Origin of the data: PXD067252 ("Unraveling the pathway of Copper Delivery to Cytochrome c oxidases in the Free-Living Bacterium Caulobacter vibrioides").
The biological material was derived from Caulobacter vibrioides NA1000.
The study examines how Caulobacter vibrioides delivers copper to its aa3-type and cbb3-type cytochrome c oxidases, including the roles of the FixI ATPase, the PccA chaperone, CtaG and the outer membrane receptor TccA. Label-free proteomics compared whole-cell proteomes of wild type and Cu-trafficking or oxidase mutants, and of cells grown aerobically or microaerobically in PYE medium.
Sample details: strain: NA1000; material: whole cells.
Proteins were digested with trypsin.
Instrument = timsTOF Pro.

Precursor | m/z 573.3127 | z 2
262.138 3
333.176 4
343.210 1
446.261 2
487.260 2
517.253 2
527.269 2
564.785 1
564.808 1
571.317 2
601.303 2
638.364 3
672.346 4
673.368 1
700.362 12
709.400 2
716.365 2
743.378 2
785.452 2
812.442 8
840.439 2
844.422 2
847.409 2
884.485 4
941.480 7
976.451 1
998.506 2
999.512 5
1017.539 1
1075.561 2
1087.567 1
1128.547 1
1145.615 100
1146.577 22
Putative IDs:
- ARLETEIADK: very strong, 99%
Formula: C48H84N14O18
Precursor error: +1.8 ppm
Intensity explained: 62%
Bond coverage: 5 of 9
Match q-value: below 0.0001
Source protein: Protein translocase subunit SecA (secA, B8H392)
Protein's organism: Caulobacter vibrioides
Peak annotations:
262.14: y2
333.18: y3
446.26: y4
571.32: b5
700.36: b6
884.49: b8
999.51: b9
1145.62: prec
Probable second peptide in the scan: FGPTAANGSPAR [z=2] - y3 343.21, y5 487.26, y6 601.30, y7 672.35, y8 743.38, y9 844.42, y10 941.48, y11 998.51